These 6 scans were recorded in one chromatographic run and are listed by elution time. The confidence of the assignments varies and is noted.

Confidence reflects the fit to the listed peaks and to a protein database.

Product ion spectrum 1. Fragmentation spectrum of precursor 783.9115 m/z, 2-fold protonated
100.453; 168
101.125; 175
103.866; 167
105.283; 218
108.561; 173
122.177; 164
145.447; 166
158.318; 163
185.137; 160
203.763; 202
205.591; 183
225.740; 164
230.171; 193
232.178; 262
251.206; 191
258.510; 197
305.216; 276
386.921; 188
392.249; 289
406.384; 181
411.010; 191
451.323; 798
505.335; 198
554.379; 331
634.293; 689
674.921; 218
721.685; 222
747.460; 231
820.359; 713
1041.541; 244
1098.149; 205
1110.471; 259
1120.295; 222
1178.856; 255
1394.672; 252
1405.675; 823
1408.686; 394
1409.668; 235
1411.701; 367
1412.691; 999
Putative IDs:
1. (+304.21)-SLLEGEGSSGGGGR	75%
Peak labels: 634.293 = y8, 820.359 = y10, 392.249 = b1, 505.335 = b2, 747.460 = b4, 305.216 = whole tag

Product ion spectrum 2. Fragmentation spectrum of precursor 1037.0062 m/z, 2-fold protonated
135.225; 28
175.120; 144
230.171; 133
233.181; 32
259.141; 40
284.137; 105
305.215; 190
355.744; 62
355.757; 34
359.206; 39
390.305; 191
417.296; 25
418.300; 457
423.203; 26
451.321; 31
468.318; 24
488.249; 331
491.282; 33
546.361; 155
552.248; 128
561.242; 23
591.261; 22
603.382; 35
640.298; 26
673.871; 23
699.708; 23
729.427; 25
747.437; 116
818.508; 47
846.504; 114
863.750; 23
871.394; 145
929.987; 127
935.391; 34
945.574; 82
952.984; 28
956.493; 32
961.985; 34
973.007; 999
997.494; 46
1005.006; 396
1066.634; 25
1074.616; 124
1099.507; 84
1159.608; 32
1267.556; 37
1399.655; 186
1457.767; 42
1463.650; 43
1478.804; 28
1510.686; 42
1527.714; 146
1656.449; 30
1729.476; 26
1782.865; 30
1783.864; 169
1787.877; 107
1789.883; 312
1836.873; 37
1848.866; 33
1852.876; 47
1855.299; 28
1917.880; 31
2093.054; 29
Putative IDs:
1. (+304.21)-IQGGSVVEM(+15.99)QGDEM(+15.99)TR	99%
Peak labels: 175.120 = y1, 423.203 = y3, 552.248 = y4, 418.300 = b1, 546.361 = b2, 603.382 = b3, 747.437 = b5, 846.504 = b6, 945.574 = b7, 1074.616 = b8, 259.141 = y2-NH3, 359.206 = y3-CH4SO, 488.249 = y4-CH4SO, 935.391 = y8-CH4SO, 1463.650 = y14-CH4SO, 729.427 = b5-H2O, 1457.767 = b12-CH4SO, 390.305 = a1, 818.508 = a6, 1005.006 = precursor-CH4SO++, 305.215 = whole tag

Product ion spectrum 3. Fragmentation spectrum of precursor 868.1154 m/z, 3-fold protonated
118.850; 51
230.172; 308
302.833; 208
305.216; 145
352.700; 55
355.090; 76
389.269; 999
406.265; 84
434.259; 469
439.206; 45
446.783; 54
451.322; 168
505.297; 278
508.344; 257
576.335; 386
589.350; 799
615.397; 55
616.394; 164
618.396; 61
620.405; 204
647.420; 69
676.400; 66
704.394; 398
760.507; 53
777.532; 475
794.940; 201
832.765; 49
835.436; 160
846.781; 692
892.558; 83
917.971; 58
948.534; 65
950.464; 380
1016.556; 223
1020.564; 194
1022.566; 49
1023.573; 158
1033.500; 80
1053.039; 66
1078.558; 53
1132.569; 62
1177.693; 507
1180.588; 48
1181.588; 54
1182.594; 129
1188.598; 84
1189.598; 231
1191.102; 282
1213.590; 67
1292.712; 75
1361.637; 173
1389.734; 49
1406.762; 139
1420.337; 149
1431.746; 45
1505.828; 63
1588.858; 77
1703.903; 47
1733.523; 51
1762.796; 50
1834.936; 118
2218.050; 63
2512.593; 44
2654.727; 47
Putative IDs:
1. (+304.21)-EAAQMDM(+15.99)VNDGVEDLRGK(+304.21)	99%
Peak labels: 451.322 = y1, 508.344 = y2, 777.532 = y4, 389.269 = y4++, 892.558 = y5, 446.783 = y5++, 1177.693 = y8, 589.350 = y8++, 1292.712 = y9, 1406.762 = y10, 1505.828 = y11, 434.259 = b1, 505.297 = b2, 576.335 = b3, 704.394 = b4, 835.436 = b5, 950.464 = b6, 647.420 = y3-NH3, 760.507 = y4-NH3, 1389.734 = y10-NH3, 1703.903 = y13-CH4SO, 1834.936 = y14-CH4SO, 1033.500 = b7-CH4SO, 1132.569 = b8-CH4SO, 1361.637 = b10-CH4SO, 406.265 = a1, 676.400 = a4, 846.781 = precursor-CH4SO+++, 305.216 = whole tag

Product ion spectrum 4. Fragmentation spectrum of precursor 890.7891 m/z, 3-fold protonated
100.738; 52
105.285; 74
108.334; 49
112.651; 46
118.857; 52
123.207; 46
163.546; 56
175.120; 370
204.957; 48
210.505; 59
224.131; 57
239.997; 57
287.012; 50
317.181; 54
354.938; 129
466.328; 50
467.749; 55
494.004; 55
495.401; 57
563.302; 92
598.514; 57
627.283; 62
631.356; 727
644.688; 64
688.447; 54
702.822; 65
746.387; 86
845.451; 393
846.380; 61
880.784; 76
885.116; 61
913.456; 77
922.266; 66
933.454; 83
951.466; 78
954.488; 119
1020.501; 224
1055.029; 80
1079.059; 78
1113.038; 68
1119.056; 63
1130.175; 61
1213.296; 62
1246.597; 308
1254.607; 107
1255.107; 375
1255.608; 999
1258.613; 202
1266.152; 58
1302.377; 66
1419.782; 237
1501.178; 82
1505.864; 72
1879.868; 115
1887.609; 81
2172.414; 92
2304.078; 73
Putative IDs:
1. (+304.21)-EEAESTLQSFRQDVDNASLAR	90%
Peak labels: 175.120 = y1, 631.356 = y6, 746.387 = y7, 845.451 = y8, 954.488 = y17++, 1119.056 = y20++, 563.302 = b2, 951.466 = b6, 913.456 = b13++, 1020.501 = b15++, 1113.038 = b17++, 933.454 = b6-H2O, 885.116 = precursor-NH3+++

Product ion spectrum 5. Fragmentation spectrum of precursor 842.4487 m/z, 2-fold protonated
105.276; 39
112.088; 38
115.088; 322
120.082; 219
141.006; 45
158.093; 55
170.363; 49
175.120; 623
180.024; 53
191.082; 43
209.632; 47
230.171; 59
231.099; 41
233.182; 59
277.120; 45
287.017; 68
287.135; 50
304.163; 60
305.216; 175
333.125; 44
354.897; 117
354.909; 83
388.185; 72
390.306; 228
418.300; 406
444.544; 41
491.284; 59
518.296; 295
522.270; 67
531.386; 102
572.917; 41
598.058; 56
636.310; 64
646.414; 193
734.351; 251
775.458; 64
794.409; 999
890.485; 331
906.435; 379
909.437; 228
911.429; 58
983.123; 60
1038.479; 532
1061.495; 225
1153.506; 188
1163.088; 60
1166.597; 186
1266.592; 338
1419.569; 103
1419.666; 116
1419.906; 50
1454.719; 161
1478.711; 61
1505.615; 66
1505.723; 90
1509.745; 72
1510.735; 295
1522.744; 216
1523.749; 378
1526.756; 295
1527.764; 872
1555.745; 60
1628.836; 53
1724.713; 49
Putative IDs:
1. (+304.21)-IIDEDFELTER	99%
Peak labels: 175.120 = y1, 304.163 = y2, 518.296 = y4, 794.409 = y6, 909.437 = y7, 1038.479 = y8, 1153.506 = y9, 1266.592 = y10, 418.300 = b1, 531.386 = b2, 646.414 = b3, 775.458 = b4, 890.485 = b5, 1166.597 = b7, 158.093 = y1-NH3, 287.135 = y2-NH3, 388.185 = y3-NH3, 390.306 = a1, 231.099 = int. TE, 277.120 = int. FE, 112.088 = immonium R-NH3, 120.082 = immonium F, 305.216 = whole tag

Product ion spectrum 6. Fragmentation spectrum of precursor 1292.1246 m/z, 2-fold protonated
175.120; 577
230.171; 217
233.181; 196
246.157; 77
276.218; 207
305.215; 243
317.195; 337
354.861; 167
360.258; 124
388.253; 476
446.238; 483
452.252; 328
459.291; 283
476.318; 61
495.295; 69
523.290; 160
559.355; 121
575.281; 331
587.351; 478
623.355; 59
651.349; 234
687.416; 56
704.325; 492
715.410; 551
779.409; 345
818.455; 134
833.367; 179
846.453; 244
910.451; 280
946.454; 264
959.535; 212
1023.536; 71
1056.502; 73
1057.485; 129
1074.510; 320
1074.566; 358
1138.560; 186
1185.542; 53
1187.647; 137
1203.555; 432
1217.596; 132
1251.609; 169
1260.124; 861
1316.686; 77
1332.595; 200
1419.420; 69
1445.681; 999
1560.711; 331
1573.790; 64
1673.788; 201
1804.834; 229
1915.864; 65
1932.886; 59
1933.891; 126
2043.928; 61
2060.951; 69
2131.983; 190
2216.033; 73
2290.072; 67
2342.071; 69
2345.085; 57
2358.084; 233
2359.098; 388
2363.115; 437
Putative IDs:
1. (+304.21)-M(+15.99)AQQMLDLEEQLEEEEAAR	99%
Peak labels: 175.120 = y1, 246.157 = y2, 317.195 = y3, 446.238 = y4, 575.281 = y5, 704.325 = y6, 833.367 = y7, 946.454 = y8, 1074.510 = y9, 1203.555 = y10, 1332.595 = y11, 1445.681 = y12, 1560.711 = y13, 1673.788 = y14, 1804.834 = y15, 1932.886 = y16, 2060.951 = y17, 2131.983 = y18, 452.252 = b1, 523.290 = b2, 651.349 = b3, 779.409 = b4, 910.451 = b5, 1023.536 = b6, 1138.560 = b7, 1056.502 = y9-H2O, 1057.485 = y9-NH3, 1185.542 = y10-H2O, 1915.864 = y16-NH3, 2043.928 = y17-NH3, 459.291 = b2-CH4SO, 587.351 = b3-CH4SO, 715.410 = b4-CH4SO, 846.453 = b5-CH4SO, 959.535 = b6-CH4SO, 1074.566 = b7-CH4SO, 1187.647 = b8-CH4SO, 1316.686 = b9-CH4SO, 1573.790 = b11-CH4SO, 495.295 = a2, 623.355 = a3, 1260.124 = precursor-CH4SO++, 305.215 = whole tag, 1933.891 = y16 isotope

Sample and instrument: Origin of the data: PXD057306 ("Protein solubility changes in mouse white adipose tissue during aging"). Sample from Mus musculus. Tissue fractions run on short SDS gels, in-gel trypsin digestion, 18-plex TMT labeling, pooling, basic pH reverse phase fractionation; nano C18 90 min gradient, Q Exactive HF data-dependent HCD MS/MS. Conditions of this sample: run type: fraction series; material: white adipose tissue; fraction: basic pH reverse phase fraction 19. Enzyme: trypsin. Run on Q Exactive HF, fragmented with HCD.